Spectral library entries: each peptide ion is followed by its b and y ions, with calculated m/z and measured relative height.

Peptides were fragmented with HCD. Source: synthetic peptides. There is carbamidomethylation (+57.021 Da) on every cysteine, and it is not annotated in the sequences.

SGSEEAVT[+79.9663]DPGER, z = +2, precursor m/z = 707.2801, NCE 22
(175.119,8.0%) y1;(232.093,6.0%) b3;(361.135,19.0%) b4;(458.236,100.0%) y4;(490.178,30.0%) b5;(561.215,35.0%) b6;(573.263,29.0%) y5;(591.737,12.0%) y10++;
(635.253,14.0%) y11++;(660.284,61.0%) b7;(754.277,72.0%) y6;(853.345,48.0%) y7;(924.382,57.0%) y8;(956.324,45.0%) b9;(1053.425,29.0%) y9

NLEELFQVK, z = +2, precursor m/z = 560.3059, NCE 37
(147.113,33.0%) y1;(228.134,95.0%) b2;(246.181,56.0%) y2;(261.158,15.0%) y4++;(357.177,27.0%) b3;(374.240,43.0%) y3;(486.219,4.0%) b4;(521.308,87.0%) y4;
(599.304,4.0%) b5;(634.392,55.0%) y5;(746.372,7.0%) b6;(763.435,66.0%) y6;(892.477,100.0%) y7;(1005.562,4.0%) y8

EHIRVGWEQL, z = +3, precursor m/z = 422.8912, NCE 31
(132.102,100.0%) y1;(267.109,52.0%) b2;(346.696,24.0%) b6++;(439.735,28.0%) b7++;(504.257,25.0%) b8++;(536.294,19.0%) b4;(692.384,41.0%) b6;(878.463,31.0%) b7

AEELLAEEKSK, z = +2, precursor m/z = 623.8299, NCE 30
(147.113,11.0%) y1;(201.087,69.0%) b2;(234.145,10.0%) y2;(330.130,81.0%) b3;(362.240,12.0%) y3;(402.727,2.0%) y7++;(443.214,46.0%) b4;(459.269,7.0%) y8++;
(491.282,18.0%) y4;(556.298,11.0%) b5;(588.311,9.0%) y10++;(620.325,31.0%) y5;(627.335,5.0%) b6;(691.362,100.0%) y6;(804.446,82.0%) y7;(917.530,40.0%) y8;
(1046.573,33.0%) y9;(1100.547,4.0%) b10

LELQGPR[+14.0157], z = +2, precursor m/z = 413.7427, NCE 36
(189.135,27.0%) y1;(243.134,65.0%) b2;(286.187,11.0%) y2;(343.209,63.0%) y3;(356.218,3.0%) b3;(471.267,57.0%) y4;(584.352,100.0%) y5;(713.394,43.0%) y6

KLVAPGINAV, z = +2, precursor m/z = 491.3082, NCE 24
(118.086,31.0%) y1;(189.123,45.0%) y2;(242.186,5.0%) b2;(303.166,19.0%) y3;(340.229,8.0%) b7++;(341.255,52.0%) b3;(397.250,50.0%) b8++;(412.292,94.0%) b4;
(432.769,94.0%) b9++;(473.272,1.0%) y5;(509.345,5.0%) b5;(566.366,26.0%) b6;(570.325,74.0%) y6;(641.362,36.0%) y7;(679.450,67.0%) b7;(740.430,1.0%) y8;
(793.493,100.0%) b8;(864.530,57.0%) b9

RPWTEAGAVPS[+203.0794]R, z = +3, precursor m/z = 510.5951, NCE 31
(175.119,10.0%) y1;(254.161,9.0%) b2;(281.645,2.0%) y3++;(335.669,1.0%) b5++;(399.698,7.0%) b7++;(435.217,8.0%) b8++;(562.283,100.0%) y3;(661.352,10.0%) y4;
(670.331,17.0%) b5;(732.389,3.0%) y5;(741.368,2.0%) b6;(789.410,10.0%) y6;(798.389,27.0%) b7;(860.447,3.0%) y7;(869.426,58.0%) b8;(968.495,9.0%) b9

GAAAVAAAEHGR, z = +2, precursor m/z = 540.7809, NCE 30
(129.066,5.0%) b2;(175.119,2.0%) y1;(200.103,26.0%) b3;(232.140,5.0%) y2;(271.140,45.0%) b4;(320.662,2.0%) y6++;(356.180,8.0%) y7++;(369.199,10.0%) y3;
(370.208,15.0%) b5;(405.714,12.0%) y8++;(441.246,18.0%) b6;(476.752,12.0%) y10++;(498.242,10.0%) y4;(512.283,4.0%) b7;(569.279,23.0%) y5;(640.316,42.0%) y6;
(711.353,100.0%) y7;(712.362,22.0%) b9;(810.422,41.0%) y8;(881.459,11.0%) y9;(952.496,3.0%) y10

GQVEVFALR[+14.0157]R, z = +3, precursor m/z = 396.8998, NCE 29
(175.119,18.0%) y1;(186.087,35.0%) b2;(285.156,1.0%) b3;(338.716,16.0%) y5++;(388.250,35.0%) y6++;(452.772,63.0%) y7++;(502.306,100.0%) y8++;(529.357,3.0%) y4;
(676.425,4.0%) y5;(775.494,1.0%) y6

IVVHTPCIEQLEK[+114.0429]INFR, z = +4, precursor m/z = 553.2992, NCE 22
(213.160,22.0%) b2;(275.671,1.0%) b5++;(322.187,2.0%) y2;(396.230,5.0%) y5++;(404.213,5.0%) b7++;(436.230,10.0%) y3;(449.287,1.0%) b4;(460.751,4.0%) y6++;
(517.293,4.0%) y7++;(525.276,8.0%) b9++;(549.314,23.0%) y4;(550.335,6.0%) b5;(554.287,66.0%) y12+++;(554.628,8.0%) b13+++;(581.322,3.0%) y8++;(587.970,2.0%) y13+++;
(589.305,7.0%) b10++;(633.656,7.0%) y14+++;(645.847,10.0%) b11++;(666.679,100.0%) y15+++;(699.702,57.0%) y16+++;(702.386,6.0%) y10++;(710.369,2.0%) b12++;(782.401,2.0%) y11++;
(791.452,6.0%) y5;(807.418,5.0%) b7;(830.927,10.0%) y12++;(831.438,11.0%) b13++;(881.451,7.0%) y13++;(920.495,7.0%) y6;(1033.579,2.0%) y7